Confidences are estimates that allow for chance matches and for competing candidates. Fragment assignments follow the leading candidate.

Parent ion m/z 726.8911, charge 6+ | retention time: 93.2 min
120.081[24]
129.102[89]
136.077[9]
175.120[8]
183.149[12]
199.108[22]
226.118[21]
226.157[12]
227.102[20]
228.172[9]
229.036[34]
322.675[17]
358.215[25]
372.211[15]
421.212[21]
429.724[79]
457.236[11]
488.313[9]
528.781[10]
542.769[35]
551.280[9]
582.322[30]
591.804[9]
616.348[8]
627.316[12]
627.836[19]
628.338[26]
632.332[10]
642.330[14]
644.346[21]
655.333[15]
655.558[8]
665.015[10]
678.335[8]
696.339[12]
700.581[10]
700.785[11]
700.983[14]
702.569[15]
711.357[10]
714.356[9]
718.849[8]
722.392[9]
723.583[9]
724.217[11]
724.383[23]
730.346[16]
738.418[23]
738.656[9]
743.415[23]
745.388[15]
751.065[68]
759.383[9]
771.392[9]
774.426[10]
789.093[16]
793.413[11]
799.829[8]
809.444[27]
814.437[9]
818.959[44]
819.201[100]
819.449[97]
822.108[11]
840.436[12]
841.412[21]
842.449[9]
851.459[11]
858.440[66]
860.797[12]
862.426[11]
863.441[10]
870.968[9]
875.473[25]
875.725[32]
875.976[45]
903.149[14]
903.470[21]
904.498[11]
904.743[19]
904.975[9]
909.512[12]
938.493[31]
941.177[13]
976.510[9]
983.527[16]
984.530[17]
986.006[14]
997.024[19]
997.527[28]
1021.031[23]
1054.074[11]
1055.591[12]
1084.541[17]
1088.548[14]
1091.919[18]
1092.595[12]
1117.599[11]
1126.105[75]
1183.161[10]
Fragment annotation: b(8)++ at 429.724 | y(19)++ at 1126.105 | y(19)+++ at 751.065 | b(8) at 858.440 | b(10)++ at 542.769 | y(8) at 938.493 | y(10)++ at 582.322 | b(18)++ iso1 at 997.527 | y(7) at 809.444 | imm. F at 120.081 | y(17)++ at 1021.031 | y(6) at 738.418 | b(7) at 743.415 | internal PE-CO at 199.108 | b(8)-NH3 at 841.412 | y(15)-NH3++ at 903.470 | b(6) at 644.346 | b(8)-NH3++ at 421.212 | b(2)-NH3 at 226.118 | internal PE at 227.102 | b(18)++ at 997.024 | b(6)++ at 322.675 | b(10) at 1084.541 | y(25)+++ at 983.527 | b(7)++ at 372.211 | b(12)++ at 655.333 | y(23)+++ at 903.149 | b(8)-H2O at 840.436 | internal PK at 226.157 | b(13)-NH3++ at 696.339 | b(6)-NH3 at 627.316 | y(19)-NH3++ at 1117.599 | b(18)+++ at 665.015 | imm. Y at 136.077 | y(16)-H2O++ at 976.510 | internal PEPQV at 551.280 | y(4) at 488.313 | internal VK at 228.172 | a(6) at 616.348 | y(1) at 175.120
Rank 1: KNRSSAVDPEPQVKLEDVLPLAFTRLC[+57.0215]EPKEASYSLIR, probability 90%
Monoisotopic mass: 4355.2948 Da | Precursor mass error: +1.9 ppm | Matched intensity: 46% | Cleavages seen: 16 of 37 | Neutral mass: 4355.303 Da

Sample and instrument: Sample origin: Homo sapiens. Conditions of this sample: material: frontal cortex; clinical group: Alzheimer's disease. The proteins underwent Lys-N digestion. Instrument = Orbitrap Eclipse; fragmentation = HCD.